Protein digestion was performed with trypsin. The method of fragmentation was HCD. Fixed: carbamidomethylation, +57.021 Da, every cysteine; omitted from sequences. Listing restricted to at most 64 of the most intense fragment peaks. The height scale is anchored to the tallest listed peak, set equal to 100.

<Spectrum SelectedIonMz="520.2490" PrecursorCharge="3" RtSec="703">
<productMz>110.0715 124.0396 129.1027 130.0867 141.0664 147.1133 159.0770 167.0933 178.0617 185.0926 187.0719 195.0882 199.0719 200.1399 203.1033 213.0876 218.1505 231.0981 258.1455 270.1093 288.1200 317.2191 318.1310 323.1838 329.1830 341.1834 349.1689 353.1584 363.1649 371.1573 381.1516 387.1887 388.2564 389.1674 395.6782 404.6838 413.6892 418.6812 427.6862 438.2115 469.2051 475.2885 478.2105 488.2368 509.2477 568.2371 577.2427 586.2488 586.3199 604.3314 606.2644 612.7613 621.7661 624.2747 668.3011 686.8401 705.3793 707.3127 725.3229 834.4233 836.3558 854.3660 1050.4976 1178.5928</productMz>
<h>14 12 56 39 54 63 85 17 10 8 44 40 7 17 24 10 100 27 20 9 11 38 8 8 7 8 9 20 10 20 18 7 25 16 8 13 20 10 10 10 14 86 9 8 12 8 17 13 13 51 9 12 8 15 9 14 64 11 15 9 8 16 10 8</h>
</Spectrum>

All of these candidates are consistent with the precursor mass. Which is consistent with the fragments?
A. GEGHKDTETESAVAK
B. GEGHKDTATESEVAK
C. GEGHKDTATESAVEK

Pick A, GEGHKDTETESAVAK.

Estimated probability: 99%
Ion assignments: y1 = 147.1133 | y2 = 218.1505 | y3 = 317.2191 | y4 = 388.2564 | y5 = 475.2885 | y6 = 604.3314 | y7 = 705.3793 | y8 = 834.4233 | y10 = 1050.4976 | y11 = 1178.5928 | y13++ = 686.8401 | b2 = 187.0719 | b4 = 381.1516 | b5 = 509.2477 | b6 = 624.2747 | b7 = 725.3229 | b7++ = 363.1649 | b8 = 854.3660 | b8++ = 427.6862 | b9++ = 478.2105 | b11++ = 586.2488 | b12++ = 621.7661 | y1-H2O = 129.1027 | y1-NH3 = 130.0867 | y2-H2O = 200.1399 | y6-H2O = 586.3199 | b6-H2O = 606.2644 | b7-H2O = 707.3127 | b8-H2O = 836.3558 | b8-H2O++ = 418.6812 | b9-H2O++ = 469.2051 | b11-H2O++ = 577.2427 | b12-H2O++ = 612.7613 | a2 = 159.0770 | a4 = 353.1584 | internal-GH-CO = 167.0933 | internal-GH = 195.0882 | internal-TE-CO = 203.1033 | internal-TE-H2O = 213.0876 | internal-TE = 231.0981 | internal-SAV = 258.1455 | internal-ESA-H2O = 270.1093 | internal-ESA = 288.1200 | internal-TES = 318.1310 | internal-GHK = 323.1838 | internal-SAVA = 329.1830 | internal-ESAV = 387.1887 | internal-TESA = 389.1674 | internal-GHKD = 438.2115 | Imm-H = 110.0715